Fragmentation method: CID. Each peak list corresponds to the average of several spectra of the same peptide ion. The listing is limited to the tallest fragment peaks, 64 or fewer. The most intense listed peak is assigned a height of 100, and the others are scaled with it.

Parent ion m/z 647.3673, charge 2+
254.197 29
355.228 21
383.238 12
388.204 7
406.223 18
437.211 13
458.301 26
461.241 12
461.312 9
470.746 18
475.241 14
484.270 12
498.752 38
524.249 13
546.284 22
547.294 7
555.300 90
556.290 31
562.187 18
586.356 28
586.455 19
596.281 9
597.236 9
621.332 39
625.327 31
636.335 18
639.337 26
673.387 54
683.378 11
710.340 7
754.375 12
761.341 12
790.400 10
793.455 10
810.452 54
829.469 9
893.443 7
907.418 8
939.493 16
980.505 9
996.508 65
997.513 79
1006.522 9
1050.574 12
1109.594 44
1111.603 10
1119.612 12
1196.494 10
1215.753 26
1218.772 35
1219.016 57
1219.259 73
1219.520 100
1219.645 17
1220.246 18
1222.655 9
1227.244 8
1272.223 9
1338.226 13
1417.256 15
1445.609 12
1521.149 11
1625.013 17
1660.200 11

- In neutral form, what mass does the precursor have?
  1292.720 Da, where the mass equals 2 times (m/z − 1.00728).

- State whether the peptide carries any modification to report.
  Negative.

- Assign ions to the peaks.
  458.301 → y4
586.356 → y5
673.387 → y6
810.452 → y7
939.493 → y8
996.508 → y9
498.752 → y9++
1109.594 → y10
555.300 → y10++
1222.655 → y11
355.228 → b4
484.270 → b5
621.332 → b6
893.443 → b9
1006.522 → b10
1119.612 → b11
461.241 → y8-H2O++
546.284 → y10-H2O++
437.211 → internal-LGEH
997.513 → y9 M+1

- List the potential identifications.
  {"ALLGEHSQGLLR": "99%"}